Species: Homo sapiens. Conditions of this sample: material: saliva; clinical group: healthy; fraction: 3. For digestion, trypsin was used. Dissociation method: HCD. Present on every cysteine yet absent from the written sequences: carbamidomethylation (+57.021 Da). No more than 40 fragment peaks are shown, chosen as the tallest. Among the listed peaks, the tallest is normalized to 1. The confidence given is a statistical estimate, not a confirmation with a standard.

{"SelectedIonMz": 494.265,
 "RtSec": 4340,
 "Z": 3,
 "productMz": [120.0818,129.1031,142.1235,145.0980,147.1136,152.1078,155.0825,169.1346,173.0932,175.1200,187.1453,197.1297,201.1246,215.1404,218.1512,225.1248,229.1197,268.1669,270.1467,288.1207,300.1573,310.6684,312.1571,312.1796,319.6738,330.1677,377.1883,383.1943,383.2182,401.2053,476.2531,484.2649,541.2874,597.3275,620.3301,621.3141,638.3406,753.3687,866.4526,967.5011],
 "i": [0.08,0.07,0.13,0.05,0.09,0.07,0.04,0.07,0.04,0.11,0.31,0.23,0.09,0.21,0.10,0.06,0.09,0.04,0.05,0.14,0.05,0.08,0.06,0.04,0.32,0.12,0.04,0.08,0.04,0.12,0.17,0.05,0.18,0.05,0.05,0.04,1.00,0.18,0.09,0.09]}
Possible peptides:
1. LTADLTLDPGTAHR	99%
Chemical formula: C63H105N19O22; Theoretical neutral mass: 1479.7682 Da; Bonds covered: 11 of 13; Organism: Homo sapiens
Identified fragments: 638.3406 (y6); 319.6738 (y6++); 187.1453 (a2); 197.1297 (b2-H2O); 215.1404 (b2); 753.3687 (y7); 541.2874 (y5); 288.1207 (internal-TAD); 401.2053 (b4); 330.1677 (internal-DLT); 175.1200 (y1); 866.4526 (y8); 201.1246 (internal-DL-CO); 967.5011 (y9); 229.1197 (internal-DL); 310.6684 (y6-H2O++); 383.1943 (b4-H2O); 312.1571 (internal-DLT-H2O); 620.3301 (y6-H2O); 300.1573 (internal-ADL); 597.3275 (b6-H2O); 484.2649 (y4); 145.0980 (internal-TA-CO); 173.0932 (internal-TA); 383.2182 (y3); 312.1796 (y2); 155.0825 (internal-PG); 268.1669 (b3-H2O); 621.3141 (y6-NH3); 377.1883 (y7++)